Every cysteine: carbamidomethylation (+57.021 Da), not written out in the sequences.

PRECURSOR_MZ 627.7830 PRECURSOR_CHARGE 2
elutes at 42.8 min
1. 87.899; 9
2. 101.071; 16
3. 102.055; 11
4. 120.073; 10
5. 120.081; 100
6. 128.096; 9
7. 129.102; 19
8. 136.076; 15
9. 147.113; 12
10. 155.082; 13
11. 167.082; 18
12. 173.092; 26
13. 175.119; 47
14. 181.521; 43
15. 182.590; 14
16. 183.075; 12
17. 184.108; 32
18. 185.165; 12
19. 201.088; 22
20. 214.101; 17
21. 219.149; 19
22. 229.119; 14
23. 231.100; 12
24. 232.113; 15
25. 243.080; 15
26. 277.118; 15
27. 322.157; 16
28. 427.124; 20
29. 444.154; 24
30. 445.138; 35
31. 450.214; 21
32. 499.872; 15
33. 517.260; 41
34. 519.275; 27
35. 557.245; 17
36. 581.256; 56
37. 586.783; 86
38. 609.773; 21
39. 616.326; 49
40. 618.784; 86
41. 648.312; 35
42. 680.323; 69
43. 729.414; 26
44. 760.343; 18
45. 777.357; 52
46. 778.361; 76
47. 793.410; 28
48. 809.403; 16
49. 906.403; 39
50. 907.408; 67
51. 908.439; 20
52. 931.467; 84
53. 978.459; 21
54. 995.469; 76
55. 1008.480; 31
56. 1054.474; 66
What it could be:
1. QMSDIVMQM(+15.99)R, 0.90
Molecular formula: C49H87N15O17S3
Calculated mass: 1253.5566 Da
Precursor error: -4.1 ppm
Matched intensity: 42%
Bond coverage: 8 of 9
Neutral mass: 1253.551 Da
Order not fixed by the main ion series: Q1-M2
Peaks accounted for: y1+ = 175.119, y2+ = 322.157, y3+ = 450.214, y4+ = 581.256, y5+ = 680.323, y6+ = 793.410, y7+ = 908.439, y8+ = 995.469, y4-CH4SO+ = 517.260, y5-CH4SO+ = 616.326, y6-CH4SO+ = 729.414, y8-CH4SO+ = 931.467, b2-NH3+ = 243.080, b4-H2O+ = 444.154, b4-NH3+ = 445.138, b5-H2O+ = 557.245, a1+ = 101.071, a2+ = 232.113, prec-H2O++ = 618.784

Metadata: Organism(s): Toxoplasma gondii ME49. Sample details: strain: ME49; extract: in-gel tryptic digest. Protease used: trypsin. Instrument used: Orbitrap Eclipse.